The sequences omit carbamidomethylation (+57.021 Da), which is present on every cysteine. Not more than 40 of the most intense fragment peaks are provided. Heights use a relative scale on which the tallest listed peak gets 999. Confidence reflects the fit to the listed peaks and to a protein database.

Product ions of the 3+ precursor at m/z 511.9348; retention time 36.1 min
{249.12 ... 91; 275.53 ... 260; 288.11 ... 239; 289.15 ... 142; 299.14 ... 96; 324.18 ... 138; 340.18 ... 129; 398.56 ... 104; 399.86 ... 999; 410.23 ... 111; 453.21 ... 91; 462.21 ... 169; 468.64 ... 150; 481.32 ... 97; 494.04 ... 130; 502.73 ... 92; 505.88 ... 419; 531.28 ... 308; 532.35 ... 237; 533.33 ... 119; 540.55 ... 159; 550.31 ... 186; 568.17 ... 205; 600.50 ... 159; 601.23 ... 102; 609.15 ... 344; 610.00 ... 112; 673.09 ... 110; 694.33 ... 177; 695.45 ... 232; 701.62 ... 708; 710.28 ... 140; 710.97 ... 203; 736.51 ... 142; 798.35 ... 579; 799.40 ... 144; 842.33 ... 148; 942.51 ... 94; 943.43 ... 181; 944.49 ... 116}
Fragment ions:
324.18 → b8-H2O(2+)
399.86 → y7(2+)
410.23 → b5
481.32 → b6
505.88 → p-H2O(3+)
550.31 → b7-H2O
568.17 → b7
694.33 → b15(2+)
701.62 → y6
736.51 → b9
798.35 → y7
799.40 → y7 M+1
Top hit: PGLAAASPAPPEAQEK
Probability correct: 90%
Mods: none | Elemental formula: C67H108N18O23 | Matched intensity: 47% | Cleavages seen: 6 of 15 | Organism: Mus musculus | Order not shown by the fragments: P1-A5, P8-A9, P11-E15

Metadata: The sample derives from Mus musculus. Protease for the digest: trypsin. Fragmentation was carried out by HCD, with Orbitrap Eclipse as the instrument. Fragments were measured at unit resolution, so match them within 0.5 m/z.